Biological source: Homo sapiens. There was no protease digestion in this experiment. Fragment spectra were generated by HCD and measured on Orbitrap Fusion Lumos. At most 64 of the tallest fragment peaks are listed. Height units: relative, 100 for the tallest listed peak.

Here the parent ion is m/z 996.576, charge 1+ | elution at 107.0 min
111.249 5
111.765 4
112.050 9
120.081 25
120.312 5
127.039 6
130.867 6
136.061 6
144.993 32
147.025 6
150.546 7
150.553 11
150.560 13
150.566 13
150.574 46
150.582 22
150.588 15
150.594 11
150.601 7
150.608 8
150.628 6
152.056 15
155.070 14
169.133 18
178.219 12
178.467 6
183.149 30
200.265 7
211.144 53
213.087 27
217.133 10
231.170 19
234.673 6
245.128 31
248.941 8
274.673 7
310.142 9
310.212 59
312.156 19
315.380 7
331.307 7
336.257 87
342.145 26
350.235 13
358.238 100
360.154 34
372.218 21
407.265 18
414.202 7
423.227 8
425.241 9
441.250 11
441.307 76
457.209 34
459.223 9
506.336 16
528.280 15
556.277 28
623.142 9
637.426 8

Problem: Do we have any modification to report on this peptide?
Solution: The answer is no.

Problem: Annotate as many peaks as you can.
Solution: 120.081 is immonium F; 213.087 is b2; 231.170 is y2; 310.212 is VPL internal; 360.154 is b3; 407.265 is PVPL internal; 441.250 is PFPV internal; 441.307 is y4; 457.209 is b4; 506.336 is PVPLV internal; 528.280 is a5; 556.277 is b5; 637.426 is y6

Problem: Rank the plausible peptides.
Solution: DPFPVPLVI
Estimated confidence: 98%

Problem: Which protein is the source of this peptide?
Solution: Cytoplasmic dynein 2 light intermediate chain 1 (DYNC2LI1, Q8TCX1), residues 175 to 183.

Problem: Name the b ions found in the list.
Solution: b2, b3, b4 and b5.

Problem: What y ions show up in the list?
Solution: y2, y4 and y6.

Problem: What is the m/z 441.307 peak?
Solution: m/z 441.307 corresponds to y4, i.e. the last 4 residues (PLVI), charge 1+.